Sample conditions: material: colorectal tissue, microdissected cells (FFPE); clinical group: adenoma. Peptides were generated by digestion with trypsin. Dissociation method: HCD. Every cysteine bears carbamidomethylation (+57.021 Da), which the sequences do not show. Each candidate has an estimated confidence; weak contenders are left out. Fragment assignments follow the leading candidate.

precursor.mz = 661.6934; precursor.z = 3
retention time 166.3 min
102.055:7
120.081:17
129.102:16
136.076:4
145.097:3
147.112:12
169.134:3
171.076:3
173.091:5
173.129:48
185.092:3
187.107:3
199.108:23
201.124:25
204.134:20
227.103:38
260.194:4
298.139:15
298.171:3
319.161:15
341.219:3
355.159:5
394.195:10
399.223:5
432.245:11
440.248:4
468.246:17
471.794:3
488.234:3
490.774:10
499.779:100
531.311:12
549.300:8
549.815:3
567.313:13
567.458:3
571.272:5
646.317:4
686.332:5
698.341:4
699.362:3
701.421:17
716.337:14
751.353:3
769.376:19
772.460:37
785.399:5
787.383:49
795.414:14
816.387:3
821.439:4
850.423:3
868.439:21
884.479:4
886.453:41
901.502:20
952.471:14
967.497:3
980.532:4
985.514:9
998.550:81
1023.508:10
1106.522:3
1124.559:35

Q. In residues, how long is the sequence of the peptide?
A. Residue count: 20.

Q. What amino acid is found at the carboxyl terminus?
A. Lysine [K].

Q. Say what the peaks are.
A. imm(E) = 102.055, y1-18 = 129.102, y1 = 147.112, int SI-28 = 173.129, int PS = 185.092, y2-17 = 187.107, b2 = 199.108, int SI = 201.124, y2 = 204.134, int PE = 227.103, int PEA = 298.139, y3 = 319.161, int AGLV = 341.219, int PEAG = 355.159, b4 = 399.223, y4 = 432.245, int PEAGL = 468.246, y10-18(2+) = 490.774, y10(2+) = 499.779, y5 = 531.311, int PEAGLV = 567.313, b7-18 = 698.341, y7 = 701.421, b8-18 = 769.376, y8 = 772.460, b8 = 787.383, b9-18 = 868.439, y9-17 = 884.479, b9 = 886.453, y9 = 901.502, y10-18 = 980.532, b10 = 985.514, y10 = 998.550

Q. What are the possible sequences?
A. TPSITSEAVVPEAGLVIDGK (99%)